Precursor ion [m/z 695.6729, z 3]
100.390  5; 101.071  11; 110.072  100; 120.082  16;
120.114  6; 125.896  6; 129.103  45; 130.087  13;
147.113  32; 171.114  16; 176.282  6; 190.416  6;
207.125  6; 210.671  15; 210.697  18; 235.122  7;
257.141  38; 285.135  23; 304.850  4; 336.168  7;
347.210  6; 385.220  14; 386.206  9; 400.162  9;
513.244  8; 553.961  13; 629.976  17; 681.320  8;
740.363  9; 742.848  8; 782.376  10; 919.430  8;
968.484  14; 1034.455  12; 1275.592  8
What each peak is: 147.113 y1 +K, 681.320 y5, 782.376 y6 +T, 919.430 y7 +H, 1034.455 y8 +D, 1275.592 y11 +GAI, 336.168 b3 +TPH, 129.103 y1-H2O, 130.087 y1-NH3, 385.220 y3-H2O, 386.206 y3-NH3, 171.114 a2, 207.125 int. PH-CO, 235.122 int. PH, 257.141 int. HF-CO, 285.135 int. HF, 400.162 int. HFD, 513.244 int. HFDL, 101.071 immonium Q, 110.072 immonium H, 120.082 immonium F
Best hit: TPHFDLVGAIDHTYDQQK (0.90)
Theoretical neutral mass: 2083.9963 Da | Precursor error: +0.3 ppm | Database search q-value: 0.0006 | Source protein: 4-hydroxy-tetrahydrodipicolinate reductase (dapB, P42976) | Protein's organism: Bacillus subtilis | Precursor neutral mass: 2083.997 Da

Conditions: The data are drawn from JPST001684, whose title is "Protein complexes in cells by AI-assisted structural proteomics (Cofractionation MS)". Taxonomy: Bacillus subtilis subsp. subtilis str. 168. B. subtilis 168 cells crosslinked in cell with DSSO or untreated, lysed, native size-exclusion co-fractionation, trypsin digestion, C18 cleanup; label-free LC-MS/MS on Q Exactive HF with Ultimate 3000, 90 min gradient; MaxQuant peak lists. Sample conditions: strain: 168. Digest: trypsin.